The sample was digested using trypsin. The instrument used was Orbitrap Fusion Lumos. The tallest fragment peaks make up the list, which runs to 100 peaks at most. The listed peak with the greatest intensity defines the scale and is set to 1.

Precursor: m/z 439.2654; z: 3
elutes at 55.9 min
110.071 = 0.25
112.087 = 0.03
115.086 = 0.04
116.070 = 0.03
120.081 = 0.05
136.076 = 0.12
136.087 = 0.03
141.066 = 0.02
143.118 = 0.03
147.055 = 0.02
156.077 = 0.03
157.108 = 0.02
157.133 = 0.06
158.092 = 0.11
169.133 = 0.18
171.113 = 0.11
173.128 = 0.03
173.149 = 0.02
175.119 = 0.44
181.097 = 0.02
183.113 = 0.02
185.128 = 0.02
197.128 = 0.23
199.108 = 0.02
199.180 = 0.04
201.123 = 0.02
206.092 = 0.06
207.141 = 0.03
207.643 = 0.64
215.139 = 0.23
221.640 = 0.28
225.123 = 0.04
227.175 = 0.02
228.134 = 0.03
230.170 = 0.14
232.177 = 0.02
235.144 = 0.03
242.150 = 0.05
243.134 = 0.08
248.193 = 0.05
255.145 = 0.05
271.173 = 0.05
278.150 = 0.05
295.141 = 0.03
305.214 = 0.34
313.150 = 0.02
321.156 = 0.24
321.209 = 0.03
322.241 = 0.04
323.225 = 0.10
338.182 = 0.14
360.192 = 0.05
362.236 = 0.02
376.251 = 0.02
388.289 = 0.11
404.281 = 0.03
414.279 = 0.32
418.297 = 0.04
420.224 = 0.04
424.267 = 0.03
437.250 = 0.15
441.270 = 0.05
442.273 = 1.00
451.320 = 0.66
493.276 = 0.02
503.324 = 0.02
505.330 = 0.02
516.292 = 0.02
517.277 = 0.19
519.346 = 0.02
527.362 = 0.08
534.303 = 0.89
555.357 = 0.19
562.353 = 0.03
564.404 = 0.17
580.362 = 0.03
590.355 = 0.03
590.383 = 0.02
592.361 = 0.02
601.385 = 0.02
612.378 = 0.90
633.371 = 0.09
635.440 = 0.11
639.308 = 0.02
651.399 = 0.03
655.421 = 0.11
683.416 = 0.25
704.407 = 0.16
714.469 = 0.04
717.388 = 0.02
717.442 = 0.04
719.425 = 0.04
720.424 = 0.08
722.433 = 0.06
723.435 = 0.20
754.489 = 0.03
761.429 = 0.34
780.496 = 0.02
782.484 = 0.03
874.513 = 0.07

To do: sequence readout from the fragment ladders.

A precursor at m/z 439.2654 with charge 3+ means a neutral mass of 1314.774 Da.

y ladder from the C-terminus, baseline water + proton = 19.018:
y1 175.119: +156.101 = R
y2 338.182: +163.063 = Y
y3 437.250: +99.068 = V
y4 534.303: +97.053 = P
y5 633.371: +99.068 = V
y6 704.407: +71.036 = A
y7 761.429: +57.022 = G
y8 874.513: +113.084 = L/I
How far from the last y ion to MH+? 441.27 = H with the terminal +304.21

In the b series, reading runs from the N-terminus and begins at a proton (1.007):
b1 442.273: +441.266 = H with the terminal +304.21
b2 555.357: +113.084 = L/I
b3 612.378: +57.021 = G
b4 683.416: +71.038 = A
b5 782.484: +99.068 = V

The peptide in the match is [TMTpro]-HLGAVPVYR, at 1314.773 Da by calculation. These steps cannot tell L from I.

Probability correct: 99%
Interpreted peaks: 442.27 -> b1, 612.38 -> b3, 534.30 -> y4, 175.12 -> y1, 761.43 -> y7, 305.21 -> tag ion, 414.28 -> a1, 221.64 -> b1^2, 110.07 -> H immonium, 683.42 -> b4, 321.16 -> y2-NH3, 197.13 -> VP internal, 517.28 -> y4-NH3, 555.36 -> b2, 169.13 -> VP-CO internal, 704.41 -> y6, 437.25 -> y3, 338.18 -> y2, 136.08 -> Y immonium, 158.09 -> y1-NH3, 655.42 -> a4, 171.11 -> LG internal, 633.37 -> y5, 527.36 -> a2, 874.51 -> y8, 242.15 -> LGA internal, 360.19 -> PVY internal, 420.22 -> y3-NH3, 782.48 -> b5, 143.12 -> LG-CO internal, 754.49 -> a5, 112.09 -> R-NH3 immonium, 228.13 -> GAV internal, 516.29 -> y4-H2O, 157.11 -> y1-H2O